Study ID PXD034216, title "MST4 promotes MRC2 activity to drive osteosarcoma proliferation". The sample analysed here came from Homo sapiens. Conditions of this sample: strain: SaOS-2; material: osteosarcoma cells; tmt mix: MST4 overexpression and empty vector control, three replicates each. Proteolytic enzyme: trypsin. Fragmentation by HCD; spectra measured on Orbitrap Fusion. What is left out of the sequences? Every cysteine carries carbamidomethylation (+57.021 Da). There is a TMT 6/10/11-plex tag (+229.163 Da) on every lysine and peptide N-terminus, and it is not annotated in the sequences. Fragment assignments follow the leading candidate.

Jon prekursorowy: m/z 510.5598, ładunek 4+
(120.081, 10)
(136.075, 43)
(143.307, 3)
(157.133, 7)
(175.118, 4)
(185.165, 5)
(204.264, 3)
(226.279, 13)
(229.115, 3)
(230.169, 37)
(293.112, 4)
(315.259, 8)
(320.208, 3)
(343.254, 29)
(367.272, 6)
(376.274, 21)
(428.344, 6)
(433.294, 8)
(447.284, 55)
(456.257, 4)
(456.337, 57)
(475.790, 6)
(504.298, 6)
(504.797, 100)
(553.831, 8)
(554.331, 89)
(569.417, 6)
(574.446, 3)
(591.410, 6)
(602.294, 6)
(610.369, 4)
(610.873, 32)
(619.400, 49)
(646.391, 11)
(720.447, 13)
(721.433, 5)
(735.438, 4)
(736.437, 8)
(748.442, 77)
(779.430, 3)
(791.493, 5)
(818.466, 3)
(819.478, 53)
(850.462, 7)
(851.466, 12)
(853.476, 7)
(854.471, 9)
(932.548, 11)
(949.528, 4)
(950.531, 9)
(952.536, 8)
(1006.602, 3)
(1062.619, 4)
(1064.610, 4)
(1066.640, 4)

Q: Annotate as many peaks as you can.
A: 376.274 [y1], 367.272 [y2++], 447.284 [y3++], 504.797 [y4++], 554.331 [y5++], 610.873 [y6++], 646.391 [y7++], 343.254 [b1], 456.337 [b2], 619.400 [b3], 748.442 [b4], 819.478 [b5], 315.259 [a1], 428.344 [a2], 591.410 [a3], 720.447 [a4], 293.112 [int(YE)], 136.075 [immonium Y], 230.169 [whole tag]

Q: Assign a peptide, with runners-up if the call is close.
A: LLYEALVDCKK, 99%

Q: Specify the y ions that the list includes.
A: y1, y2, y3, y4, y5, y6 and y7.

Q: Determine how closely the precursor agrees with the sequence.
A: Theoretical m/z 510.5599; mass error -0.2 ppm.

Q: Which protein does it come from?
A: Eukaryotic translation initiation factor 3 subunit M (EIF3M, Q7L2H7), residues 167 to 177.